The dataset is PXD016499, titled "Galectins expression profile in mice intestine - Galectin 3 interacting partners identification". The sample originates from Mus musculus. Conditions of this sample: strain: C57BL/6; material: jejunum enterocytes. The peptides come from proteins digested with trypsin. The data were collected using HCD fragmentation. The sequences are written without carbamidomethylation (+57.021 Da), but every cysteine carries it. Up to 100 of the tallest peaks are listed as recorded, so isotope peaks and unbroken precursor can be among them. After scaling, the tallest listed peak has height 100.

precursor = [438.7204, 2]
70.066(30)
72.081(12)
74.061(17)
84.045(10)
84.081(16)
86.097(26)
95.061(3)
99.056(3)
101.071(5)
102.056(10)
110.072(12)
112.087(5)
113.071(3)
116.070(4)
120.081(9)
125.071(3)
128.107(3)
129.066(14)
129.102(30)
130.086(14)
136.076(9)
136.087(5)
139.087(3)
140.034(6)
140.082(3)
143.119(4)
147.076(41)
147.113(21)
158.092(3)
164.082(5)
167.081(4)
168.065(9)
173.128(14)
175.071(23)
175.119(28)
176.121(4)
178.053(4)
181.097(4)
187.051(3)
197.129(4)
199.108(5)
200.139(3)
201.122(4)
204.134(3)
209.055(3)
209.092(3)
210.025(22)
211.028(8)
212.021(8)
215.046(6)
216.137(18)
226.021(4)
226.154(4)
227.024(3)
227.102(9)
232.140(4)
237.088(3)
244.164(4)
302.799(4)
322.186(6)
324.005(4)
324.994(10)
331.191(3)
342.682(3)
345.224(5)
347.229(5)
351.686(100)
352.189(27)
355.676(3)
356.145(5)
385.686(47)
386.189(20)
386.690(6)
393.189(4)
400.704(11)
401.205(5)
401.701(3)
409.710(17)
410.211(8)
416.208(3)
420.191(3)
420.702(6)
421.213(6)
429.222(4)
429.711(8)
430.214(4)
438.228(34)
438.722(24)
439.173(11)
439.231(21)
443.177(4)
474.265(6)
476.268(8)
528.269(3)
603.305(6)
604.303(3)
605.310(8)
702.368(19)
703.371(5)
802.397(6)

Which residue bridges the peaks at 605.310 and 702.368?
Gap of 97.058 observed, consistent with residue mass 97.053 for proline (P).

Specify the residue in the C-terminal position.
The residue is lysine (K).

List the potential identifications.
{"SSPEESLK": "near certain, 99%"}

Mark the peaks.
70.066 imm(P)
84.045 imm(E-H2O)
84.081 imm(K-NH3)
86.097 imm(L/I)
102.056 imm(E)
129.102 y1-H2O
130.086 y1-NH3
147.076 a2
147.113 y1
175.071 b2
342.682 y6-H2O^2
347.229 y3
351.686 y6^2
352.189 y6^2 iso1
356.145 PEE internal
429.711 parent-H2O^2
430.214 parent-H2O^2 iso1
443.177 SPEE internal
476.268 y4
605.310 y5
702.368 y6
703.371 y6 iso1

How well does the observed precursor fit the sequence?
m/z calculated: 438.7191. Resulting error: +3.0 ppm.

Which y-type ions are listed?
y1, y3, y4, y5 and y6.

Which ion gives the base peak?
The peak at m/z 351.686 is the ion y6^2, which here means the last 6 residues (PEESLK), charge 2+.